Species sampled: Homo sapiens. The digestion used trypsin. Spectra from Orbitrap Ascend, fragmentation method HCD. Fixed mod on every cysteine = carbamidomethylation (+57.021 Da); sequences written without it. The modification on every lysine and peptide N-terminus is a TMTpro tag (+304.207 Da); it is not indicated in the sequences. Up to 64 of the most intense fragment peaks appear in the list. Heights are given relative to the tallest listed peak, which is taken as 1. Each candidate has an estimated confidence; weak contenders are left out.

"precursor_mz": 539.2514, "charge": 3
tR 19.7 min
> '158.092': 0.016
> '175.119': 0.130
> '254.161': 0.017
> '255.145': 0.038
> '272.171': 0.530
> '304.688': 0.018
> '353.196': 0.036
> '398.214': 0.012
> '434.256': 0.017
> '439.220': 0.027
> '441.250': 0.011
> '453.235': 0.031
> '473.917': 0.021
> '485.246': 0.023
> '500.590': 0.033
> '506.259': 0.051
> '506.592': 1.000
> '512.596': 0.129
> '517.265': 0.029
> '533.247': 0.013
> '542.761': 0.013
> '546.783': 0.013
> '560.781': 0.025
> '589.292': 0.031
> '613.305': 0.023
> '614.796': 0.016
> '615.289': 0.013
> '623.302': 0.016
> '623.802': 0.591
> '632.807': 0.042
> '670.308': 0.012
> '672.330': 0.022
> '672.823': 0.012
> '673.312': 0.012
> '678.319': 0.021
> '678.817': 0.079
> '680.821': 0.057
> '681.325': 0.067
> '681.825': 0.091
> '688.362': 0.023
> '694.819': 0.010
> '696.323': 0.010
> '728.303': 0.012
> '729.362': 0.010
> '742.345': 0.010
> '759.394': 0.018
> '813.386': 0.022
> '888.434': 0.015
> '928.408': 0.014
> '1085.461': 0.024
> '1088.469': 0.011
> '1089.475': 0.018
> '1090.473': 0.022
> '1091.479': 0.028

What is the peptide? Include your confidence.
ERDAEQSGS[+79.9663]PR 0.99

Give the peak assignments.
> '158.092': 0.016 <y1-NH3>
> '175.119': 0.130 <y1>
> '254.161': 0.017 <y2-H2O>
> '255.145': 0.038 <y2-NH3>
> '272.171': 0.530 <y2>
> '304.688': 0.018 <unassigned>
> '353.196': 0.036 <b3++>
> '398.214': 0.012 <y4-H3PO4>
> '434.256': 0.017 <b1>
> '439.220': 0.027 <unassigned>
> '441.250': 0.011 <unassigned>
> '453.235': 0.031 <b5++>
> '473.917': 0.021 <unassigned>
> '485.246': 0.023 <y5-H3PO4>
> '500.590': 0.033 <unassigned>
> '506.259': 0.051 <unassigned>
> '506.592': 1.000 <parent-H3PO4+++>
> '512.596': 0.129 <unassigned>
> '517.265': 0.029 <b6++>
> '533.247': 0.013 <parent-H2O+++>
> '542.761': 0.013 <y10-H3PO4++>
> '546.783': 0.013 <unassigned>
> '560.781': 0.025 <b7++>
> '589.292': 0.031 <b8++>
> '613.305': 0.023 <y6-H3PO4>
> '614.796': 0.016 <unassigned>
> '615.289': 0.013 <unassigned>
> '623.302': 0.016 <unassigned>
> '623.802': 0.591 <b9-H3PO4++>
> '632.807': 0.042 <unassigned>
> '670.308': 0.012 <unassigned>
> '672.330': 0.022 <b10-H3PO4++>
> '672.823': 0.012 <unassigned>
> '673.312': 0.012 <unassigned>
> '678.319': 0.021 <unassigned>
> '678.817': 0.079 <unassigned>
> '680.821': 0.057 <unassigned>
> '681.325': 0.067 <unassigned>
> '681.825': 0.091 <unassigned>
> '688.362': 0.023 <b3-NH3>
> '694.819': 0.010 <unassigned>
> '696.323': 0.010 <unassigned>
> '728.303': 0.012 <unassigned>
> '729.362': 0.010 <unassigned>
> '742.345': 0.010 <y7-H3PO4>
> '759.394': 0.018 <b4-NH3>
> '813.386': 0.022 <y8-H3PO4>
> '888.434': 0.015 <b5-NH3>
> '928.408': 0.014 <y9-H3PO4>
> '1085.461': 0.024 <unassigned>
> '1088.469': 0.011 <unassigned>
> '1089.475': 0.018 <unassigned>
> '1090.473': 0.022 <unassigned>
> '1091.479': 0.028 <unassigned>

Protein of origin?
Nuclear factor 1 C-type (NFIC, P08651), residues 186 to 196.

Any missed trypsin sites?
It contains 1, located after R2.

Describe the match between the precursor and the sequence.
m/z calculated: 539.2514. Resulting error: 0.0 ppm.

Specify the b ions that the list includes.
b1, b3, b5, b6, b7 and b8.